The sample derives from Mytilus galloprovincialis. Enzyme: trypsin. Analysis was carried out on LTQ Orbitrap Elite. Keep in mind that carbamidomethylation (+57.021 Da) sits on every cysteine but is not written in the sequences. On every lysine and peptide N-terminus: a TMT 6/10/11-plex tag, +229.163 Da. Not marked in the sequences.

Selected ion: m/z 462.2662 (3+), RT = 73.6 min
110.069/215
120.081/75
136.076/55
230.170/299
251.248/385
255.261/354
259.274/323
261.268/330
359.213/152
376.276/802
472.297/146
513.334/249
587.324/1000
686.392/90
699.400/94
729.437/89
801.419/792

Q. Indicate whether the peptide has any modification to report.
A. No, there is none to report.

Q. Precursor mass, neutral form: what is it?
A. By the relation M = (m/z − 1.00728) × 3, M is 1383.777 Da.

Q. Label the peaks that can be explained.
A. 110.069: imm. H | 230.170: cleaved tag | 359.213: b1 | 376.276: y1 | 472.297: b2 | 513.334: y2 | 587.324: b3 | 686.392: b4 | 699.400: y4 | 801.419: b5

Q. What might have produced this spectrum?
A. ELDVDAHK
Match confidence: 0.99